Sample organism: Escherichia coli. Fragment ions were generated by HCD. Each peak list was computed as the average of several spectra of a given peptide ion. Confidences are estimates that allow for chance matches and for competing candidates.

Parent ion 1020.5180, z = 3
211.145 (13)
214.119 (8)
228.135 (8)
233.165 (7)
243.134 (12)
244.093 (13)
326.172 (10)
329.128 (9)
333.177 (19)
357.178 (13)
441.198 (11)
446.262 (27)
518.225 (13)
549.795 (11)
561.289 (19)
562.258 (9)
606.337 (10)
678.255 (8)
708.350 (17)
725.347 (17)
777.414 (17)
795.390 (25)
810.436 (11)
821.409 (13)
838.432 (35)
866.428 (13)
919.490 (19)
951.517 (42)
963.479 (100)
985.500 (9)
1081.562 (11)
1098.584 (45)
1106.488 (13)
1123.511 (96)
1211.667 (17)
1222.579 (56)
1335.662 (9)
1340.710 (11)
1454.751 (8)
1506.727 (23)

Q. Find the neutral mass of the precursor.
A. The m/z less the proton mass (1.00728), all multiplied by 3, is 3058.532 Da.

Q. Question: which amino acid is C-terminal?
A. K, lysine.

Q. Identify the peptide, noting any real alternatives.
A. LPLDDNGILFIENVGNLVC[+57.0215]PASFDLGEK - 98%

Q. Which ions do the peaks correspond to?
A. y9 (963.479), y10 (1123.511), y11 (1222.579), b10 (1098.584), b9 (951.517), b8 (838.432), y4 (446.262), y7 (795.390), y14 (1506.727), y3 (333.177), y5 (561.289), b11 (1211.667), b7 (725.347), y6 (708.350), b8-NH3 (821.409), IEN internal (357.178), PASFD internal (518.225), EN internal (244.093), b2 (211.145), y10-NH3 (1106.488), y8 (866.428), IE internal (243.134), b12 (1340.710), PLDD internal (441.198), a8 (810.436), b10-NH3 (1081.562), PLD internal (326.172), y10^2+ (562.258), y12 (1335.662), C[+57.0215]PA internal (329.128), NV internal (214.119), b13 (1454.751), NL internal (228.135)

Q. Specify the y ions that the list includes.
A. y3, y4, y5, y6, y7, y8, y9, y10, y11, y12 and y14.

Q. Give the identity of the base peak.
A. m/z 963.479 is assigned as y9, that is, the last 9 residues (PASFDLGEK), charge 1+.

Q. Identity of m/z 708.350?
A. For m/z 708.350, the assignment is y6: the last 6 residues (FDLGEK), charge 1+.

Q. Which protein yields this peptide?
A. Hydrogenase maturation factor HypB (hypB, P0AAN3), residues 180 to 207.